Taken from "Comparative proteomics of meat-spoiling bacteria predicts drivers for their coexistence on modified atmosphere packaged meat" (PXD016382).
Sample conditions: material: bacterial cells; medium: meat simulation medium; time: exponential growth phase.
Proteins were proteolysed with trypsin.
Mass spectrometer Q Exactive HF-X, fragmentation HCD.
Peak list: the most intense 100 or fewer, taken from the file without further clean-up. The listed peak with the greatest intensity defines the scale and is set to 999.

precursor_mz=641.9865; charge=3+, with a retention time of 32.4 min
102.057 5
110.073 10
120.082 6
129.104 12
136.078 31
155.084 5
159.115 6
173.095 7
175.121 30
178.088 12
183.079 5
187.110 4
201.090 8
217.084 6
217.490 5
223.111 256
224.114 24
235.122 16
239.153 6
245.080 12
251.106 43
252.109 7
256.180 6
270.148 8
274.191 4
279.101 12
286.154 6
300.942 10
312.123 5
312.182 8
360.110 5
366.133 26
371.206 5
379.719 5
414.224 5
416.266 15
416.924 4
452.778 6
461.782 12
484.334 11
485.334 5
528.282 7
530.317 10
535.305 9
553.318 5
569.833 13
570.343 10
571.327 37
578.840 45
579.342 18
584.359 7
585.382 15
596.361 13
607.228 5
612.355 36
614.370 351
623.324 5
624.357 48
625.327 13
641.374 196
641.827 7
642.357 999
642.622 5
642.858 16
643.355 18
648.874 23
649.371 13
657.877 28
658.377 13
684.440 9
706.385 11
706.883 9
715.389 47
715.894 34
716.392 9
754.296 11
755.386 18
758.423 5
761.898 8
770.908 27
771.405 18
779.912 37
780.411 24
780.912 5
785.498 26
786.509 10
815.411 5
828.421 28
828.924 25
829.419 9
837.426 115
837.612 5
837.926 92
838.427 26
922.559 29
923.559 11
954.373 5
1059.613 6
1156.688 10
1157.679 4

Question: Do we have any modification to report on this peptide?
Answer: No.

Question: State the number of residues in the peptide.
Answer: The peptide is 17 residues long.

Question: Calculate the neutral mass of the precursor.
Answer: It is 1922.938 Da, since (m/z − 1.00728) × 3 gives that value.

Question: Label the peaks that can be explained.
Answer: y1+ at 175.121, y2+ at 274.191, y4+ at 484.334, y5+ at 585.382, y7+ at 785.498, y8+ at 922.559, y8++ at 461.782, y9+ at 1059.613, y9++ at 530.317, y10++ at 578.840, y12++ at 657.877, y13++ at 715.389, y14++ at 779.912, y15++ at 837.426, b2+ at 251.106, b3+ at 366.133, y2-H2O+ at 256.180, y8-H2O++ at 452.778, y10-H2O++ at 569.833, y12-H2O++ at 648.874, y13-H2O++ at 706.385, y14-H2O++ at 770.908, y15-H2O++ at 828.421, a2+ at 223.111, internal DE-CO at 217.084, internal PH at 235.122, internal DE at 245.080, internal YD at 279.101, internal DED at 360.110, imm. E at 102.057, imm. H at 110.073, imm. Y at 136.078, a2+ isotope at 224.114, b2+ isotope at 252.109, y4+ isotope at 485.334, y10++ isotope at 579.342, y12-H2O++ isotope at 649.371, y12++ isotope at 658.377, y13-H2O++ isotope at 706.883, y13++ isotope at 715.894, y13++ 2nd isotope at 716.392, y14-H2O++ isotope at 771.405, y14++ isotope at 780.411, y14++ 2nd isotope at 780.912, y7+ isotope at 786.509, y15-H2O++ isotope at 828.924, y15-H2O++ 2nd isotope at 829.419, y15++ isotope at 837.926, y15++ 2nd isotope at 838.427, y8+ isotope at 923.559

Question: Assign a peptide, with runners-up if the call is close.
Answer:
1) SYDEDGTPHHTVTPIVR, probability 99%